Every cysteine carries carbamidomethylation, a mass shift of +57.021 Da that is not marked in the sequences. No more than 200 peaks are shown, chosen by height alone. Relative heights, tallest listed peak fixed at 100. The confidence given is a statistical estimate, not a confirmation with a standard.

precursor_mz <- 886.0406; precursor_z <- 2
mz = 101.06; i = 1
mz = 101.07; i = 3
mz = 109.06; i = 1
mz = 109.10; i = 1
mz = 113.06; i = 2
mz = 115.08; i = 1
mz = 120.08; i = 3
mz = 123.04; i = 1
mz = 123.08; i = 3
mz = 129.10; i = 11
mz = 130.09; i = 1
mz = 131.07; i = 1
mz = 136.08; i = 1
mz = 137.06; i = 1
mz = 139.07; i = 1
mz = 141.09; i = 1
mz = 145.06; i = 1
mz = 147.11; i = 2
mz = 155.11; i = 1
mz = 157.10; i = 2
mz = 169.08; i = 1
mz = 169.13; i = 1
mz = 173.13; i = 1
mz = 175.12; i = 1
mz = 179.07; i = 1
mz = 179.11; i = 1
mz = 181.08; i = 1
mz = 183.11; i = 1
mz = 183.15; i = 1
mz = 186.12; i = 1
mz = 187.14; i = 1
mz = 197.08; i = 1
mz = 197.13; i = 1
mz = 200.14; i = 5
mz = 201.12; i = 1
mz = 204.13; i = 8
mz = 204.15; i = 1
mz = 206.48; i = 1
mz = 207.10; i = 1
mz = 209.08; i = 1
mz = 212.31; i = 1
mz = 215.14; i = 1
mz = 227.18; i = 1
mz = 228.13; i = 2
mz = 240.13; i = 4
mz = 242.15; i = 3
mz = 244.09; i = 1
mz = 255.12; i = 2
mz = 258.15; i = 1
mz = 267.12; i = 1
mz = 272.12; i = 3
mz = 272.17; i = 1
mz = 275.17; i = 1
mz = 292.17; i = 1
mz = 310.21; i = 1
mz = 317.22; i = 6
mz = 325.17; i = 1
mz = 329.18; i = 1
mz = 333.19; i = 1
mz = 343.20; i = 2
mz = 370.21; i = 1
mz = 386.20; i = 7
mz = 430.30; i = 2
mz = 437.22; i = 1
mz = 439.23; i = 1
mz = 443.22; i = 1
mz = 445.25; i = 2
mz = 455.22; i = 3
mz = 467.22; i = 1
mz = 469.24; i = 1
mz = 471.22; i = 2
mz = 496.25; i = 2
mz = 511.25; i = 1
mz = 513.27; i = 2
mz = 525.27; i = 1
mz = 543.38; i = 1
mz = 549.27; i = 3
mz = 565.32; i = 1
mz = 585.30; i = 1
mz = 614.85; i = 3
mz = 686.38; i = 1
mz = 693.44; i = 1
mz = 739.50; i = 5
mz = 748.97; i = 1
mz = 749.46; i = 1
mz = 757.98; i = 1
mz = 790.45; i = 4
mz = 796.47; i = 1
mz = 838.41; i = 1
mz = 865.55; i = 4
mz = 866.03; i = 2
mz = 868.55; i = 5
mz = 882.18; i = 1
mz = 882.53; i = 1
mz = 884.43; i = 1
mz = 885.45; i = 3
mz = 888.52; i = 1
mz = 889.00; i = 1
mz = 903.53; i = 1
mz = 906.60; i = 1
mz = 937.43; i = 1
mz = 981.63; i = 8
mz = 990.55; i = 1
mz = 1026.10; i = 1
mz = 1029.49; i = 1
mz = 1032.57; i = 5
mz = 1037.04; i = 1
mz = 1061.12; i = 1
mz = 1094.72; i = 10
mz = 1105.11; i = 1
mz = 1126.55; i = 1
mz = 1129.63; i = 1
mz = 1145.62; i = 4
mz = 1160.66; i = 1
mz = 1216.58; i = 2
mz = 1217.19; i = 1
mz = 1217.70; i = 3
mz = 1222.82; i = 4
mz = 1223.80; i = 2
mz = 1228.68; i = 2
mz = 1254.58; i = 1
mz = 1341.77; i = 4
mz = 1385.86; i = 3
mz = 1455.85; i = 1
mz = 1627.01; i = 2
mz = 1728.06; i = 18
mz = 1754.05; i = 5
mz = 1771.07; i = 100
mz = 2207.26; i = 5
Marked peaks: parent+ (1771.07), y1-H2O+ (129.10), y10+ (1094.72), y2+ (204.13), y9+ (981.63), b3+ (386.20), y3+ (317.22), y7+ (739.50), b8+ (1032.57), y8+ (868.55), b2-H2O+ (240.13), y11+ (1222.82), b11+ (1341.77), b6+ (790.45), y12+ (1385.86), imm Q (101.07), b10++ (614.85), b4+ (549.27), y1+ (147.11), y4+ (430.30), y14+ (1627.01), b10+ (1228.68), imm Y (136.08), y12++ (693.44), b2+ (258.15), internal-PVL (310.21), y2-H2O+ (186.12), b1+ (145.06), b9++ (565.32), b9+ (1129.63), y5+ (543.38), y13-NH3++ (748.97), b7+ (903.53), y1-NH3+ (130.09)
Interpretation: (+43.01)-TLQYKLLEPVLLLGK (0.90)
Chemical formula: C84H143N19O22
Precursor error: +0.6 ppm
Intensity explained: 59%
Bonds covered: 14 of 14
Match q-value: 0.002
Neutral mass: 1770.067 Da
Residues whose order the peaks leave open: none

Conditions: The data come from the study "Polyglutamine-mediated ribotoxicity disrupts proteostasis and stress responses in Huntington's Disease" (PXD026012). The study covers Homo sapiens and Mus musculus. The sample: method: HCD, Orbitrap MS/MS peak list (MaxQuant). Proteins were cut into peptides with trypsin. Processing: isotope clusters collapsed and converted to charge 1; other peaks left as measured.